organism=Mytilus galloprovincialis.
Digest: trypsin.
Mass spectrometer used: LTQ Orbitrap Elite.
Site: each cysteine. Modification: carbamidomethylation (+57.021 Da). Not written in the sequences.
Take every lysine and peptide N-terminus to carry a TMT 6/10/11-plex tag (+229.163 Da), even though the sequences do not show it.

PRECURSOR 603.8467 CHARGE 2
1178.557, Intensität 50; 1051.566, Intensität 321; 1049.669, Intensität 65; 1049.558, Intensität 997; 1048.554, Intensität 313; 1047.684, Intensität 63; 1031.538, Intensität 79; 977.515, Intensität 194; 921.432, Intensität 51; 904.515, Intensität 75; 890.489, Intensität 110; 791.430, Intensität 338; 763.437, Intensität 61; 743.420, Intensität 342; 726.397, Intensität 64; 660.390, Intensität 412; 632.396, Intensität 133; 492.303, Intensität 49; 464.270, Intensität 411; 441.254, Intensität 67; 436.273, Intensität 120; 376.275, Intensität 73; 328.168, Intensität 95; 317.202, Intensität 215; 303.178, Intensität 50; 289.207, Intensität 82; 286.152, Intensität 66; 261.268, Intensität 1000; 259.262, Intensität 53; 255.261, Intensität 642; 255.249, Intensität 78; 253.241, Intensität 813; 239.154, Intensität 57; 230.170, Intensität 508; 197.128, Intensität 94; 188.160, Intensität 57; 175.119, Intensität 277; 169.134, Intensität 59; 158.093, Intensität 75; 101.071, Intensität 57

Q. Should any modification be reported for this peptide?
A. No, nothing to report.

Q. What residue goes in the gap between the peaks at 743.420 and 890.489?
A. Here the gap is 147.069, a match for phenylalanine (F) with its residue mass of 147.068.

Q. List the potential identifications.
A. SFPVMLQR, probability 99%

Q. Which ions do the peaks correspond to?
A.
101.07  imm(Q)
158.09  y1-NH3
175.12  y1
230.17  intact tag
286.15  y2-NH3
289.21  a1
303.18  y2
317.20  b1
328.17  int. PVM
436.27  a2
441.25  int. PVML
464.27  b2
632.40  a4
660.39  b4
726.40  y6-NH3
743.42  y6
763.44  a5
791.43  b5
890.49  y7
904.52  b6